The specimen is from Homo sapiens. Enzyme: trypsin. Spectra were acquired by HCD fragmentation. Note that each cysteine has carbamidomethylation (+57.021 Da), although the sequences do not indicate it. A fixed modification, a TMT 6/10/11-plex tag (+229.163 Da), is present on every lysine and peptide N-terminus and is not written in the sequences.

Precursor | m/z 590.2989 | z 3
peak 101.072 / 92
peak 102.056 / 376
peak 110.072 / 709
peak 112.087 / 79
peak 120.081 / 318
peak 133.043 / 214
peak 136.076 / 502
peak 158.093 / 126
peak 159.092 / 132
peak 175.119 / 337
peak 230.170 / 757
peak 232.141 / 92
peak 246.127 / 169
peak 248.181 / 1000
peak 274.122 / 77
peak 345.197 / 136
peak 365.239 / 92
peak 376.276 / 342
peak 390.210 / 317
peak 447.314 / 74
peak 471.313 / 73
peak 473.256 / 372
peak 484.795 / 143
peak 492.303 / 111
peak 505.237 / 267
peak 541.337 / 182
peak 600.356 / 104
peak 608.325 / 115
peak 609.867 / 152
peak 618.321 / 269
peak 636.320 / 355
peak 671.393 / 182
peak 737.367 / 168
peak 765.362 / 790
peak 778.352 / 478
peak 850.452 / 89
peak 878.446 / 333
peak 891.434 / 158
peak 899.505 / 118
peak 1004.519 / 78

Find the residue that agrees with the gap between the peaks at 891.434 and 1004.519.
The difference is 113.085, which corresponds to leucine or isoleucine (L/I), residue mass 113.084.

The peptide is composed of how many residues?
The peptide has 12 residues.

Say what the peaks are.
{"y1": 175.119, "y3": 390.210, "y4": 505.237, "y5": 618.321, "y6": 778.352, "y7": 891.434, "y8": 1004.519, "b1": 345.197, "b2": 473.256, "b3": 636.320, "b4": 765.362, "b5": 878.446, "y1-NH3": 158.093, "a3": 608.325, "a4": 737.367, "a5": 850.452, "int. LC-CO": 246.127, "int. LC": 274.122, "immonium Q": 101.072, "immonium E": 102.056, "immonium R-NH3": 112.087, "immonium C(cam)": 133.043, "immonium Y": 136.076, "tag ion": 230.170}

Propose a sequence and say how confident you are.
DQYELLCLDNTR (prob. 99%)

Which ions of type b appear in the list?
b1, b2, b3, b4 and b5.

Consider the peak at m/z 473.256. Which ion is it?
m/z 473.256 is identified as b2, representing the first 2 residues (DQ), charge 1+.

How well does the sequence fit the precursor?
m/z (calc) = 590.2961; error = +4.8 ppm.

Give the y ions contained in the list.
y1, y3, y4, y5, y6, y7 and y8.